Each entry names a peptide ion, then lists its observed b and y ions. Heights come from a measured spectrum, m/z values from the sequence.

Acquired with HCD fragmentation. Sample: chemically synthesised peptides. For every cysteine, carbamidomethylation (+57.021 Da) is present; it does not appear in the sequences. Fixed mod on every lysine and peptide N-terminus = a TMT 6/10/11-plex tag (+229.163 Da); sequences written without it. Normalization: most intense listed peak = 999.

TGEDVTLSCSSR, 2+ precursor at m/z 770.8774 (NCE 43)
175.119 [420] (y1)
262.151 [100] (y2)
331.218 [190] (b1)
349.183 [110] (y3)
388.239 [80] (b2)
509.214 [60] (y4)
517.282 [160] (b3)
596.246 [110] (y5)
632.309 [999] (b4)
709.330 [90] (y6)
731.377 [320] (b5)
810.377 [90] (y7)
832.425 [320] (b6)
909.446 [480] (y8)
945.509 [100] (b7)
1024.473 [100] (y9)
1032.541 [30] (b8)
1210.537 [110] (y11)

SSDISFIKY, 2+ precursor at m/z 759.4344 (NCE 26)
317.202 [120] (b1)
404.234 [60] (b2)
519.261 [869] (b3)
539.339 [290] (y2)
632.345 [220] (b4)
652.423 [140] (y3)
668.897 [999] (b8(2+))
719.377 [160] (b5)
799.492 [160] (y4)
866.446 [240] (b6)
886.524 [400] (y5)
979.530 [340] (b7)
999.608 [879] (y6)
1114.635 [110] (y7)
1201.667 [150] (y8)

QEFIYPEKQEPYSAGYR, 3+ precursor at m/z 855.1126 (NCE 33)
120.081 [30] (immonium F)
175.119 [390] (y1)
338.182 [30] (y2)
358.229 [420] (b1)
395.204 [80] (y3)
466.241 [90] (y4)
487.271 [549] (b2)
553.273 [100] (y5)
634.340 [639] (b3)
714.378 [450] (y10(2+))
716.336 [30] (y6)
747.424 [999] (b4)
778.899 [20] (y11(2+))
811.453 [270] (b9(2+))
813.389 [879] (y7)
827.425 [839] (y12(2+))
875.974 [739] (b10(2+))
908.957 [430] (y13(2+))
910.487 [539] (b5)
924.501 [50] (b11(2+))
942.432 [170] (y8)
965.499 [160] (y14(2+))
1006.032 [100] (b12(2+))
1007.540 [20] (b6)
1039.033 [230] (y15(2+))
1049.548 [90] (b13(2+))
1070.490 [150] (y9)
1085.067 [60] (b14(2+))
1103.555 [250] (y16(2+))
1113.578 [120] (b15(2+))
1136.583 [110] (b7)
1195.109 [190] (b16(2+))
1427.748 [50] (y10)
1556.791 [20] (y11)
1653.843 [160] (y12)
1816.907 [50] (y13)

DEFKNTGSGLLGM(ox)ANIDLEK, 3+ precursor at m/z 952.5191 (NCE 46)
345.197 [559] (b1)
376.276 [999] (y1)
474.240 [609] (b2)
489.787 [90] (b4(2+))
505.318 [440] (y2)
546.808 [160] (b5(2+))
597.332 [120] (b6(2+))
618.402 [609] (y3)
621.308 [220] (b3)
625.843 [200] (b7(2+))
669.359 [390] (b8(2+))
697.869 [959] (b9(2+))
731.413 [70] (y11(2+))
733.429 [370] (y4)
754.411 [270] (b10(2+))
810.953 [70] (b11(2+))
839.464 [120] (b12(2+))
846.513 [100] (y5)
960.556 [70] (y6)
978.566 [90] (b4)
1031.593 [80] (y7)
1092.609 [90] (b5)